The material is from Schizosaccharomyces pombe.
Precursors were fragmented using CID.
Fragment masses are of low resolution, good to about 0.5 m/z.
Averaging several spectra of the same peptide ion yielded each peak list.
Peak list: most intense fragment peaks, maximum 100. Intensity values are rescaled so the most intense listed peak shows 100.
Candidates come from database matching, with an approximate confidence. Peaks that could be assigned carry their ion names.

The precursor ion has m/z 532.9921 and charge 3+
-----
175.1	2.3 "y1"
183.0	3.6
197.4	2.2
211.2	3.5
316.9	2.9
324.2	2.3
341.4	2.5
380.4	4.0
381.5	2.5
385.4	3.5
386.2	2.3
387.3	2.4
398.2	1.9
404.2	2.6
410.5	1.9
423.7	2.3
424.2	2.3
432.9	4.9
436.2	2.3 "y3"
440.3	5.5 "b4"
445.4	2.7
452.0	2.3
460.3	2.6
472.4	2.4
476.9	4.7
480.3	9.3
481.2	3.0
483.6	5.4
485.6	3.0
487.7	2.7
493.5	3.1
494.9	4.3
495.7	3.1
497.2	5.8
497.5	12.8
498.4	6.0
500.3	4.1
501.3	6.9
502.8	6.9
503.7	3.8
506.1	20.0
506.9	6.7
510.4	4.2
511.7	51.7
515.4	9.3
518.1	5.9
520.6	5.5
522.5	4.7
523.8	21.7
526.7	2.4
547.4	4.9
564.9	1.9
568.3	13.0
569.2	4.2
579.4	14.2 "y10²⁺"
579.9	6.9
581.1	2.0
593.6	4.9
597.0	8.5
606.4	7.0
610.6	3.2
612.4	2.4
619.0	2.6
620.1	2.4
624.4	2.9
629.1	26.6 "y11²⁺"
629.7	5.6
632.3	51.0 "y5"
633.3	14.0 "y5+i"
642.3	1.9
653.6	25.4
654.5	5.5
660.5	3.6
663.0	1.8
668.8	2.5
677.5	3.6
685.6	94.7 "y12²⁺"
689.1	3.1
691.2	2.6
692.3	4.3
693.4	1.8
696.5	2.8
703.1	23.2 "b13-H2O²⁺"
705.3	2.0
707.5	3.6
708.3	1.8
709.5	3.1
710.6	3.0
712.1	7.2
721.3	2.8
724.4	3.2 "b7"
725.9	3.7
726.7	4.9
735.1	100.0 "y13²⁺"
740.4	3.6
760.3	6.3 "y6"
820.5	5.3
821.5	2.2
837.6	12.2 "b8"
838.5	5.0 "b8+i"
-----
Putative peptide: KVIVVANLKPVNM[Oxidation]R
Certainty: high
Close rivals: none close
Modified residues: oxidation on M13 | Intensity explained: 45% | Bond coverage: 9 of 13 | Protein's organism: Schizosaccharomyces pombe